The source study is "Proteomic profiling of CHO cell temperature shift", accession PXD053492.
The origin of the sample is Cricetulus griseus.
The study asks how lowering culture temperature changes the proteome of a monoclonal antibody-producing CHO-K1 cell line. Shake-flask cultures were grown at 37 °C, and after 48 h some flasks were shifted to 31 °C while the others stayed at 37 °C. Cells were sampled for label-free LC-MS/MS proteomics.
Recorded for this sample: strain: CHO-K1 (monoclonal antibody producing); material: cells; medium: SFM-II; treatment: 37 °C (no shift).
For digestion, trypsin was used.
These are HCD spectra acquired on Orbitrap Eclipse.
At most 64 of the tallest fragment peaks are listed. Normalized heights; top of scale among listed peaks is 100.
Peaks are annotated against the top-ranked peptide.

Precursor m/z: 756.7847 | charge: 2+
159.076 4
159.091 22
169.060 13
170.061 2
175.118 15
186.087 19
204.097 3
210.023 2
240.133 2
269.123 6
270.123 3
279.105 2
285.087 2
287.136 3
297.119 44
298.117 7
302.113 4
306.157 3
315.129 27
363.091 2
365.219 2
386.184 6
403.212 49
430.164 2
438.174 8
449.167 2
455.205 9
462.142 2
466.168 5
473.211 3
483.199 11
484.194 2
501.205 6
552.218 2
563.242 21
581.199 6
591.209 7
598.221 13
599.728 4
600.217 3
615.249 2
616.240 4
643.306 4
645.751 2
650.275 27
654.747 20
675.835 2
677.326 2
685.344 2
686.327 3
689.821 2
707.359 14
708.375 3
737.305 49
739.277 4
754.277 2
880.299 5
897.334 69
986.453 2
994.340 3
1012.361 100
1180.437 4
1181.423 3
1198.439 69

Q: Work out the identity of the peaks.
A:
y1: 175.118
y2: 306.157
y3: 403.212
y4: 563.242
y5: 650.275
y6: 737.305
y7: 897.334
y7^2: 449.167
y8: 1012.361
y9: 1198.439
y9^2: 599.728
b3: 315.129
b4: 501.205
b5: 616.240
y3-NH3: 386.184
y9-H2O: 1180.437
y9-NH3: 1181.423
y9-NH3^2: 591.209
y10-H2O^2: 654.747
b2-H2O: 169.060
b3-H2O: 297.119
b4-H2O: 483.199
b5-H2O: 598.221
a2: 159.076
a3: 287.136
a4: 473.211
int. GQ: 186.087
int. WD: 302.113
int. WDC(+57.02): 462.142
imm. W: 159.091

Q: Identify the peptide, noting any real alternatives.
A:
- EGQWDC(+57.02)SSC(+57.02)PMR [confident]